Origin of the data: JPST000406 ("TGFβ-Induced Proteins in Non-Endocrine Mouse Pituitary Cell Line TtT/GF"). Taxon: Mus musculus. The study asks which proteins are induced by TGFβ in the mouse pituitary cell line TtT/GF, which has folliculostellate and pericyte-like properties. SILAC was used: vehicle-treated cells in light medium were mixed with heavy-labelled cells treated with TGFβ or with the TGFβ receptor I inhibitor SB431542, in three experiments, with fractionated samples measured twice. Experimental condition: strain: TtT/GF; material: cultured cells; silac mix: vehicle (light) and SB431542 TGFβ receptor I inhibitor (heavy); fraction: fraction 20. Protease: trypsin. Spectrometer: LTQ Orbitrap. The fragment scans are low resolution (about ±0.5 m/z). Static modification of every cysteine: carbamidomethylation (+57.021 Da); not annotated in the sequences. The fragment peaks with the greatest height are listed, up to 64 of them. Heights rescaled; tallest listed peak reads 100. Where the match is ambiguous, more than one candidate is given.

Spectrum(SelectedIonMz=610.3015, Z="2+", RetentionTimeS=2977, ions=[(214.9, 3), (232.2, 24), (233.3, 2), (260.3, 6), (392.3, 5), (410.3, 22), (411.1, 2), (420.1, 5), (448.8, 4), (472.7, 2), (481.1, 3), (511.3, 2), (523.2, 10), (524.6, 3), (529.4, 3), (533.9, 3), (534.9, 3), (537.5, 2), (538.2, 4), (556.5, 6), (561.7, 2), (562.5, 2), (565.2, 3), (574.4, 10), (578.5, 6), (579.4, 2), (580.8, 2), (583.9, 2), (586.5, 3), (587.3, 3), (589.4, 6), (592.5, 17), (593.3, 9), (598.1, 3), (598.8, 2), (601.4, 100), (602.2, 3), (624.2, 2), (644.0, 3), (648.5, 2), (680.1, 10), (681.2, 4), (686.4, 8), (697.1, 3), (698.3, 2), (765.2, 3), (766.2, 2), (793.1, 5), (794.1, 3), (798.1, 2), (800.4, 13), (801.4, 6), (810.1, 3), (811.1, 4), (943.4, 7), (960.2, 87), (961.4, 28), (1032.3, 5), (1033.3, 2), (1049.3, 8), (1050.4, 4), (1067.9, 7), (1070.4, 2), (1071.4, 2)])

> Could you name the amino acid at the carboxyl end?
K, lysine.

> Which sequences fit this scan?
CVCNYLGTVK[+6.0201] - secure

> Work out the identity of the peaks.
232.2: a2, 260.3: b2, 410.3: y4, 411.1: y4 13C, 420.1: b3, 523.2: y5, 601.4: prec-H2O++, 680.1: b5-NH3, 681.2: b5-NH3 13C, 686.4: y6, 800.4: y7, 801.4: y7 13C, 943.4: y8-NH3, 960.2: y8, 961.4: y8 13C, 1049.3: b9-H2O

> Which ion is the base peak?
Peak m/z 601.4 -> prec-H2O++: the whole peptide after loss of water.